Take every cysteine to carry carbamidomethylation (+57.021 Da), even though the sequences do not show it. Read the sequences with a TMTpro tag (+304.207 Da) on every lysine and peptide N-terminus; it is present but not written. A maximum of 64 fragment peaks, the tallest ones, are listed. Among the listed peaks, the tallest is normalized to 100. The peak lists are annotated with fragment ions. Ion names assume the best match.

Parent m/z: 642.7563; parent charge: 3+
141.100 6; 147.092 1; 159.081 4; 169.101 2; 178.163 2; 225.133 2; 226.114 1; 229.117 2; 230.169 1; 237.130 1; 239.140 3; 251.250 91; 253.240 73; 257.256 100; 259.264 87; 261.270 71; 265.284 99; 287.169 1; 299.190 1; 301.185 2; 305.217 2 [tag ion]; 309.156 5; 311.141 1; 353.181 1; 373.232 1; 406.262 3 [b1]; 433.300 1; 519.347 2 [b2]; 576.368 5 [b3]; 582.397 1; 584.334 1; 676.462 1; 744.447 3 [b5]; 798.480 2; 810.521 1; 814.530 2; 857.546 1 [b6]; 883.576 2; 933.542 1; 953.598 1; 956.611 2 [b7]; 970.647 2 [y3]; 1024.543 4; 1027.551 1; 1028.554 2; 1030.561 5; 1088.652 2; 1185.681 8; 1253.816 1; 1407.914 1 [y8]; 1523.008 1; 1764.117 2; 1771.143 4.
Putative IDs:
* TIGPALVSKK (90%)
Modified residues: only the fixed ones
Calculated monoisotopic mass: 1925.2495 Da
Intensity explained: 3%
Precursor neutral mass: 1925.247 Da
Residues the ladder does not order: P4-A5, S8-K10

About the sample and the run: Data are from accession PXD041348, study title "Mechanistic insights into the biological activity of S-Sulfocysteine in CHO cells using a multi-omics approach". The specimen is from Cricetulus griseus. Recorded for this sample: run type: fraction series; strain: CHO-K1 GS; material: cells; extract: tryptic peptides, high pH reversed-phase fraction; fraction: fraction 4. The digest was prepared with trypsin. Mass spectrometer used: timsTOF Pro.